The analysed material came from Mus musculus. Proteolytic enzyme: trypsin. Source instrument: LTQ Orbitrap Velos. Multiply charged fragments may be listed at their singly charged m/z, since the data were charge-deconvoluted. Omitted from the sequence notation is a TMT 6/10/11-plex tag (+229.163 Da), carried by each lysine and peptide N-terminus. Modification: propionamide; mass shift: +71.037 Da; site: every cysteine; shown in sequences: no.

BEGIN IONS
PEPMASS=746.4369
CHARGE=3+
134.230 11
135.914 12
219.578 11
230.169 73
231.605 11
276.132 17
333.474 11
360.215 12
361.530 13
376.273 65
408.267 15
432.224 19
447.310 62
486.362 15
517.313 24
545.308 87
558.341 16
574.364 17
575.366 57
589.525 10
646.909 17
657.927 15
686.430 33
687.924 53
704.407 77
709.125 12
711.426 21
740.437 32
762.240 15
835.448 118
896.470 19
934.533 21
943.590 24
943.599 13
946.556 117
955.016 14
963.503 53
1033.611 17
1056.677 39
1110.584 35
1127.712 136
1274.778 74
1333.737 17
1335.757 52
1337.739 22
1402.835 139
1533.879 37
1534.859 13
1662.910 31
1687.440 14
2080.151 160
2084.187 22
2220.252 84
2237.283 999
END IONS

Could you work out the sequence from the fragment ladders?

The precursor, m/z 746.4369 with charge state 3+, has neutral mass 2236.289 Da.

Stepping through the y ions from the C-terminus, beginning from water plus a proton (19.018):
y1 376.273: +357.255 = K(+229.16)
y2 447.310: +71.037 = A
y3 575.366: +128.056 = Q
y4 704.407: +129.041 = E
y5 835.448: +131.041 = M
y6 963.503: +128.055 = Q
y7 1110.584: +147.081 = F
Subtracting the last y ion from MH+: 1126.71 = a gap (residues unknown)

b ions: N-terminus first, starting mass one proton (1.007):
b 943.599: +942.592 = a gap (residues unknown)
b 1056.677: +113.078 = L/I
b 1127.712: +71.035 = A
b 1274.778: +147.066 = F
b 1402.835: +128.057 = Q
b 1533.879: +131.044 = M
b 1662.910: +129.031 = E
(MH+ - H2O) less the final b ion: 556.38 = a gap (residues unknown)

That gives {942.592}LAFQMEQAK; these steps do not settle the rest. Read L as L or I.

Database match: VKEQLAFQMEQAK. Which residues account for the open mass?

942.592 Da is (+229.16)-VK(+229.16)EQ, whose residues add up to 942.590.
Calculated mass 2236.286 Da; observed 2236.289 Da.

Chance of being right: 99%
Fragment assignments: 376.273 [y1+], 447.310 [y2+], 575.366 [y3+], 704.407 [y4+], 835.448 [y5+], 963.503 [y6+], 1110.584 [y7+], 955.016 [y12++], 408.267 [b3++], 943.599 [b4+], 1056.677 [b5+], 1127.712 [b6+], 1274.778 [b7+], 1402.835 [b8+], 1533.879 [b9+], 1662.910 [b10+], 558.341 [y3-NH3+], 740.437 [p-H2O+++], 2237.283 [p+], 230.169 [whole tag]